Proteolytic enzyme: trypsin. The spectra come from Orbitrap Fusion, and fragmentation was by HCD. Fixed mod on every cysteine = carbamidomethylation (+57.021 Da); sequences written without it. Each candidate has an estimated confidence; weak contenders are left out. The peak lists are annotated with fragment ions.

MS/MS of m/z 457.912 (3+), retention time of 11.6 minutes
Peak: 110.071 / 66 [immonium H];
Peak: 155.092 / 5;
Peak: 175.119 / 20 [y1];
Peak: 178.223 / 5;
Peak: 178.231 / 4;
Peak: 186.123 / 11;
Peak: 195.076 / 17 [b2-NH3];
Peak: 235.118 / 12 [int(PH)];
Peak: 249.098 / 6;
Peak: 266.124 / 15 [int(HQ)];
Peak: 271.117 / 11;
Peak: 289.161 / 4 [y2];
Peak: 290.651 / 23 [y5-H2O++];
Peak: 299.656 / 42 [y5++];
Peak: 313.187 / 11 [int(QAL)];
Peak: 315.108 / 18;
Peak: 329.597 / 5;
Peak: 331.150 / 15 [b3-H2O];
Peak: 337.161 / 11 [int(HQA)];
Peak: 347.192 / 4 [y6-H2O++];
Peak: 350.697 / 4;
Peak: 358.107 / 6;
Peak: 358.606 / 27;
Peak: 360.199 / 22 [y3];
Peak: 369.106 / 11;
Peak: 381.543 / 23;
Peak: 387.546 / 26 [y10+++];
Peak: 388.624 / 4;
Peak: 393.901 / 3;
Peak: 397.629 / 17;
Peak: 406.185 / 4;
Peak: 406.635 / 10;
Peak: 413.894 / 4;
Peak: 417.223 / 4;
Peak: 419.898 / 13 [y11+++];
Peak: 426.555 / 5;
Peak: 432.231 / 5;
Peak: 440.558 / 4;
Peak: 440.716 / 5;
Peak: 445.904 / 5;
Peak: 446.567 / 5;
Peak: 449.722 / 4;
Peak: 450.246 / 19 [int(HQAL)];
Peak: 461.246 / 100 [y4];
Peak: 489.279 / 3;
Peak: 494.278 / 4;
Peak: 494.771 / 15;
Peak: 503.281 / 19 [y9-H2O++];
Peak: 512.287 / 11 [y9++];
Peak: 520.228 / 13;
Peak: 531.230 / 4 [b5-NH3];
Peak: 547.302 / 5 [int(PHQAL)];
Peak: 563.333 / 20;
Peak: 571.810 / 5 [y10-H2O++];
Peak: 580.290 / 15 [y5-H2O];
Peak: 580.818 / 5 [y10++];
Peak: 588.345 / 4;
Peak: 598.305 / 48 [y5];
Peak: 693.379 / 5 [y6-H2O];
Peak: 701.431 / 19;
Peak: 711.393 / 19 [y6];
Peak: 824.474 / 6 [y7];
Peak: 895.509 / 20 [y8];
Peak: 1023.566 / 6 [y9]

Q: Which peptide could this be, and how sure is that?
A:
1. NPHQALLHTANR 0.99